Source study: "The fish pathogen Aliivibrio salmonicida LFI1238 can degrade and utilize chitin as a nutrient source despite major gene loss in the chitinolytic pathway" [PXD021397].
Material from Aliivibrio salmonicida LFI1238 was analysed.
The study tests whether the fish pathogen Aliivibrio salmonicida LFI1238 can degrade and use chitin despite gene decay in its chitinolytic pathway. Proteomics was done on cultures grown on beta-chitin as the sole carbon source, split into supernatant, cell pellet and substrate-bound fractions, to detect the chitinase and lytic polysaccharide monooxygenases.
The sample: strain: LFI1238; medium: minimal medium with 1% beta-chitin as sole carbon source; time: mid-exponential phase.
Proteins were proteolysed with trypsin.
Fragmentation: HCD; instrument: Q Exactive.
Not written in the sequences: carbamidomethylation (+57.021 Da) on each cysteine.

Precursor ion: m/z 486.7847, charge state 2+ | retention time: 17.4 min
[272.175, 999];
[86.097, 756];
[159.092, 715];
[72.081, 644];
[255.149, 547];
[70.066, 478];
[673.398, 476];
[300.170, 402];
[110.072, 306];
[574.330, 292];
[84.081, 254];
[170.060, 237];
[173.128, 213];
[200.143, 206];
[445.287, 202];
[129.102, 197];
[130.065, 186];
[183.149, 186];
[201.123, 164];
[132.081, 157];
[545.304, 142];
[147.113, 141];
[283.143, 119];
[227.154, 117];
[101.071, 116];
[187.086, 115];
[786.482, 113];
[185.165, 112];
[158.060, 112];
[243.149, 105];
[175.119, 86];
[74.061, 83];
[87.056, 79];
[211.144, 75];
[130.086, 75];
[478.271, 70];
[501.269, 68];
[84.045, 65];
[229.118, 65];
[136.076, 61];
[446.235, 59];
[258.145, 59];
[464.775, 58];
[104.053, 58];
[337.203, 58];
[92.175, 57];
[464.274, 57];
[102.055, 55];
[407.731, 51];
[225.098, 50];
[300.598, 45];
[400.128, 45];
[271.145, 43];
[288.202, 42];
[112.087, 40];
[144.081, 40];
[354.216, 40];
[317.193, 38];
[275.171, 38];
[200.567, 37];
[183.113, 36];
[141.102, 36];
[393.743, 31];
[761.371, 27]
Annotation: y1 +K 147.113 | y4 +AAR 445.287 | y5 +E 574.330 | y6 +V 673.398 | y6^2 337.203 | y7 +L 786.482 | y7^2 393.743 | b2 +WL 300.170 | y1-H2O 129.102 | y1-NH3 130.086 | a2 272.175 | precursor-NH3^2 478.271 | int VE-CO 201.123 | int VE 229.118 | imm(V) 72.081 | imm(E-H2O) 84.045 | imm(K-NH3) 84.081 | imm(L/I) 86.097 | imm(E) 102.055 | imm(R-NH3) 112.087 | imm(W) 159.092
Proposed sequence: WLVEAARK
Certainty: high
Mods: none
Formula: C45H73N13O11
Calculated monoisotopic mass: 971.5553 Da
Mass error: -0.4 ppm
Organism: Aliivibrio salmonicida
Observed mass: 971.555 Da